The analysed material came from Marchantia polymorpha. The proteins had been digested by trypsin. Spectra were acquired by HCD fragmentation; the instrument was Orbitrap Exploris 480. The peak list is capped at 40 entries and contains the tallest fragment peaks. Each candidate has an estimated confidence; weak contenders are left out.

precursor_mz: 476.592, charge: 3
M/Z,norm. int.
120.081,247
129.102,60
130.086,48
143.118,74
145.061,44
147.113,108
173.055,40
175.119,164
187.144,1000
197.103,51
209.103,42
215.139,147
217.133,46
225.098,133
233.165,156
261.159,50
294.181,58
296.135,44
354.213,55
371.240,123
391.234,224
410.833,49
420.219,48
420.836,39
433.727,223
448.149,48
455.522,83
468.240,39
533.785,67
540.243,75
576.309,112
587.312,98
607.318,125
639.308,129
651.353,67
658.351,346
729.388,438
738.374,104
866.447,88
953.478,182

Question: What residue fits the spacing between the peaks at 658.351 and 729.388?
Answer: That is a gap of 71.037, so it matches alanine (A) (residue mass 71.037).

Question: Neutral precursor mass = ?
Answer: Applying (m/z − 1.00728) × 3 yields 1426.754 Da.

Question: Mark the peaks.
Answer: y1 +R (175.119), y3 +PV (371.240), y5 +SE (587.312), y6 +A (658.351), y7 +A (729.388), y8 +H (866.447), y8(2+) (433.727), y9 +S (953.478), y10(2+) +L (533.785), y11(2+) +F (607.318), b2 +TL (215.139), y3-17 (354.213), y9-18(2+) (468.240), a2 (187.144), int(SH-28) (197.103), int(HA) (209.103), int(SH) (225.098), int(LF-28) (233.165), int(LF) (261.159), int(SHA) (296.135), F immonium (120.081)

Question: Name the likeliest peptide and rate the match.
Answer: TLFLSHAASEPVR
ID confidence: 0.99
Could also be: nothing close

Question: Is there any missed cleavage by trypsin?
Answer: None were missed.